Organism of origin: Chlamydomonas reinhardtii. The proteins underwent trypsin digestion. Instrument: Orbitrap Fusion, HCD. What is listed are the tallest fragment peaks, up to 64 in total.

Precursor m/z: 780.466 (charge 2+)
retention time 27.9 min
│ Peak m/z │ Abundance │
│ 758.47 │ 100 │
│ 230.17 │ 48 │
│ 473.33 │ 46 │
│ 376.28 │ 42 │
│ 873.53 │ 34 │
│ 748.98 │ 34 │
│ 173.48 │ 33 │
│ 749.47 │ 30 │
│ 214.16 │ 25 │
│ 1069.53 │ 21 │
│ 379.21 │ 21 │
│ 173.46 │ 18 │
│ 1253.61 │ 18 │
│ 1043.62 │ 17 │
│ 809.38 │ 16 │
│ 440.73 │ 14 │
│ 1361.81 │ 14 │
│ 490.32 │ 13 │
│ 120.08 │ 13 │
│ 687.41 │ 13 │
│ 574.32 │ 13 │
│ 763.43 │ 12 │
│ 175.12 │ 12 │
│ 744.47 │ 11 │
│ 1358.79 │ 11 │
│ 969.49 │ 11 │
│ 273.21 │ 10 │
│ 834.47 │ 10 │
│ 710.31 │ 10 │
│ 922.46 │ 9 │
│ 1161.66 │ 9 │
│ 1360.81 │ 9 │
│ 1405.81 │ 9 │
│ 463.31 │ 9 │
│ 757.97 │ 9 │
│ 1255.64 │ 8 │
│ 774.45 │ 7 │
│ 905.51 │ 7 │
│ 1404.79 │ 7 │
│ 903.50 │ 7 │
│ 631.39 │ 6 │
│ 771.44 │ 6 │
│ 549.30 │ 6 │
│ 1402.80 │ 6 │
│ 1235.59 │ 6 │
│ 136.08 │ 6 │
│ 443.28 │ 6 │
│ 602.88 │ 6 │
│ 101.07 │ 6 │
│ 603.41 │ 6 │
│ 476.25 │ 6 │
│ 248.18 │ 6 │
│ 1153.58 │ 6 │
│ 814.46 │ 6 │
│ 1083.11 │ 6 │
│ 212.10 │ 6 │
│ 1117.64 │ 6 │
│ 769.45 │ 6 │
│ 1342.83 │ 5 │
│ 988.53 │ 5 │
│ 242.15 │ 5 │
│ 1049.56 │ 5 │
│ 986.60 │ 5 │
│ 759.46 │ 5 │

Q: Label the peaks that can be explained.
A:
376.28: y1
463.31: y2
873.53: y6
986.60: y7
1117.64: y8
443.28: b2
574.32: b3
687.41: b4
758.47: y5-H2O
759.46: y5-NH3
230.17: tag ion

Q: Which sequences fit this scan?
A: [+229.1629]-NVMIPELASK[+229.1629] [good, 95%]

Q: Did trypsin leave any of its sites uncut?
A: It has none.

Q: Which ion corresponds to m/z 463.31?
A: Peak at m/z 463.31, assigned y2: the last 2 residues (SK), charge 1+.

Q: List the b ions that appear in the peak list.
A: b2, b3 and b4.